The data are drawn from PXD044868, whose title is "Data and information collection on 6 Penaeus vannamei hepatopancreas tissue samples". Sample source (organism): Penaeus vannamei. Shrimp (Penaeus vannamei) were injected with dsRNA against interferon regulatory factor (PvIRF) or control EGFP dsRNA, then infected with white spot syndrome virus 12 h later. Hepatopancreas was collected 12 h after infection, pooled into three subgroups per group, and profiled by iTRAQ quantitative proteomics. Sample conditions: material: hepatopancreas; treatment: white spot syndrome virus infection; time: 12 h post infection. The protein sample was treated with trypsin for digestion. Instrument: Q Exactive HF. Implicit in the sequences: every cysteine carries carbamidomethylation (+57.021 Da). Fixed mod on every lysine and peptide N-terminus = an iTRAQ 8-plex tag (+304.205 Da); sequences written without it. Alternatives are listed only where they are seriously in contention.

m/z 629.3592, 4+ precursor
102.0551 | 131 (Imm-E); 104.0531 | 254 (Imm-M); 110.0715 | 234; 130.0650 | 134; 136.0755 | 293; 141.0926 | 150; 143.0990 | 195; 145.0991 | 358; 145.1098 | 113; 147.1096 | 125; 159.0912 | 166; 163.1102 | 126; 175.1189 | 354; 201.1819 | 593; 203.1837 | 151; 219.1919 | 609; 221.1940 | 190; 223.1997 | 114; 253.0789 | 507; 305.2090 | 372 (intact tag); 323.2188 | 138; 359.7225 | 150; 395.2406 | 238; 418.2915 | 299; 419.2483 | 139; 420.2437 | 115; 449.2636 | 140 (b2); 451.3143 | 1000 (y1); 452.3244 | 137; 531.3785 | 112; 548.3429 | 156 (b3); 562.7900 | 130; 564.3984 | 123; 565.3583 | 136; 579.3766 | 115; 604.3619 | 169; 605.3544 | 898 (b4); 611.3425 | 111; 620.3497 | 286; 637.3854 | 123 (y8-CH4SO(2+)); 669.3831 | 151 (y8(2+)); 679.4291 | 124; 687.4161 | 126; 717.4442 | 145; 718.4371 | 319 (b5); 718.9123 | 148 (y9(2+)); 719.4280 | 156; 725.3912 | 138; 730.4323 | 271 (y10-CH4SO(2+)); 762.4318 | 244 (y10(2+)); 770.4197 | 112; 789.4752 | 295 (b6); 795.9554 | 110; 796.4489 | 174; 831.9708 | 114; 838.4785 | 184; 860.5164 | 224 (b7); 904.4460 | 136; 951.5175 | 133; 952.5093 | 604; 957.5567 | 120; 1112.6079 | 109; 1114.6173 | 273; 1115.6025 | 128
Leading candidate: SGVGIAAMSVMRPELIM(ox)K
Assignment confidence: leaning, 80%
Competing matches: SGVGIAAMSVM(ox)RPELIMK (doubtful, 15%)
The peaks do not settle the modification site.